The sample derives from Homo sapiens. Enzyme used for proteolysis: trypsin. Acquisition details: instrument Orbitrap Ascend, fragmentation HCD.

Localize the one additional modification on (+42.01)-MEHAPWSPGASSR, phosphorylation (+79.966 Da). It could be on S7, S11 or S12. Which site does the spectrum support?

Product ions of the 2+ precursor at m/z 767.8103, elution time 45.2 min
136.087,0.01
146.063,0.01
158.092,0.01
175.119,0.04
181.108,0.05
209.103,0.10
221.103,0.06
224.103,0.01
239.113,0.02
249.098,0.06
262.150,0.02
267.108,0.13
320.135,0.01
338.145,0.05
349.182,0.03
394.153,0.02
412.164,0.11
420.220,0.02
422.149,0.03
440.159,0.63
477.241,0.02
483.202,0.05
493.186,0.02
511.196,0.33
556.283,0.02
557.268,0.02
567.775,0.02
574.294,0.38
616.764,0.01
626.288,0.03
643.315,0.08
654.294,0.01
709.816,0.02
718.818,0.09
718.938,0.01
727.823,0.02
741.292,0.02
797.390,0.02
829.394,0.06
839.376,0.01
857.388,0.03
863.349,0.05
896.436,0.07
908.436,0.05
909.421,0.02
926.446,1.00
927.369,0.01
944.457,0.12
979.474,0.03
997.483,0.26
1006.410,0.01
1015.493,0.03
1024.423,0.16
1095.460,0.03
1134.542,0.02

The answer is S7, corresponding to (+42.01)-MEHAPWS(+79.97)PGASSR. What is seen for y3+ at 349.182, y4+ at 420.220 and y6+ at 574.294 fits S7 and does not fit S11. The ions y2+ at 262.150, y3+ at 349.182 and y6+ at 574.294 fit S7 and not S12.

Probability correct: 0.99
Marked peaks: y1+ +R 175.12, y2+ +S 262.15, y3+ +S 349.18, y4+ +A 420.22, y5+ +G 477.24, y6+ +P 574.29, y7+ +S(+79.97) 741.29, y8+ +W 927.37, y9+ +P 1024.42, y10+ +A 1095.46, y11++ +H 616.76, b3+ +(+42.01)-MEH 440.16, b4+ +A 511.20, y1-NH3+ 158.09, y6-H2O+ 556.28, y6-NH3+ 557.27, y7-H3PO4+ 643.32, y8-H3PO4+ 829.39, y9-H3PO4+ 926.45, y9-H2O+ 1006.41, y10-H3PO4+ 997.48, y11-H3PO4+ 1134.54, y11-H3PO4++ 567.78, b3-H2O+ 422.15, b4-H2O+ 493.19, b7-H3PO4+ 863.35, a1+ 146.06, a3+ 412.16, a4+ 483.20, precursor-H3PO4++ 718.82, int HA-CO 181.11, int HA 209.10, int EH-CO 239.11, int EH-H2O 249.10, int EH 267.11, int EHA-H2O 320.14, int EHA 338.15